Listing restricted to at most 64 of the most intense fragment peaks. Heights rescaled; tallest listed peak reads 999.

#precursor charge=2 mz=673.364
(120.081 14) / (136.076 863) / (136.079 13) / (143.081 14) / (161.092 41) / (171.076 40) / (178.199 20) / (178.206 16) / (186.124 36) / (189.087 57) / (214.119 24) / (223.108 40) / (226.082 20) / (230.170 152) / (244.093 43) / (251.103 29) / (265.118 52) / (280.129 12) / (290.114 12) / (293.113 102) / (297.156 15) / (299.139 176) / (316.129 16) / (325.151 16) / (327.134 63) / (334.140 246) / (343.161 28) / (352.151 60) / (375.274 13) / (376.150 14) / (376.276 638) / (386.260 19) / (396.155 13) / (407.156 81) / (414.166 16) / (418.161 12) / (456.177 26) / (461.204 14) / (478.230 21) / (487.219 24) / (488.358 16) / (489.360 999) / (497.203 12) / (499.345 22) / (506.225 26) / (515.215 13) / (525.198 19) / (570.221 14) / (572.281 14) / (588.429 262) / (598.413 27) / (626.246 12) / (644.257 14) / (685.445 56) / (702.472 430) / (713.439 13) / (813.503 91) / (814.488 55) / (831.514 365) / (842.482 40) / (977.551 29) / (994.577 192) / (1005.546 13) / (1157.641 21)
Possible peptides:
1) TSYYENVIK(+229.16), 0.99
Chemical formula: C59[13C]4H97N12[15N]O19 | Theoretical neutral mass: 1344.7128 Da | Matched intensity: 93% | Bond coverage: 7 of 8 | Protein: Tyrosine--tRNA ligase, cytoplasmic (Yars1, Q91WQ3) | Observed mass: 1344.713 Da
Identified fragments: 376.276 y1, 489.360 y2, 588.429 y3, 702.472 y4, 831.514 y5, 994.577 y6, 1157.641 y7, 189.087 b2, 352.151 b3, 515.215 b4, 644.257 b5, 685.445 y4-NH3, 813.503 y5-H2O, 814.488 y5-NH3, 977.551 y6-NH3, 171.076 b2-H2O, 334.140 b3-H2O, 497.203 b4-H2O, 626.246 b5-H2O, 161.092 a2, 487.219 a4, 186.124 NV-CO internal, 214.119 NV internal, 223.108 SY-CO internal, 226.082 EN-H2O internal, 244.093 EN internal, 251.103 SY internal, 265.118 YE-CO internal, 293.113 YE internal, 299.139 YY-CO internal, 325.151 ENV-H2O internal, 327.134 YY internal, 343.161 ENV internal, 396.155 SYY-H2O internal, 407.156 YEN internal, 414.166 SYY internal, 456.177 YYE internal, 506.225 YENV internal, 570.221 YYEN internal, 136.076 imm. Y, 230.170 tag ion

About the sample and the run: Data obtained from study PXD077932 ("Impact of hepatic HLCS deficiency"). The sample is from Mus musculus. The sample: run type: fraction series; material: liver; genotype: Hlcs floxed; time: 24 h fasted; tmt mix: eGFP-injected control and iCre-injected Hlcs liver knockout; fraction: 21. Digestion was done with trypsin. Setup: Orbitrap Fusion Lumos, HCD.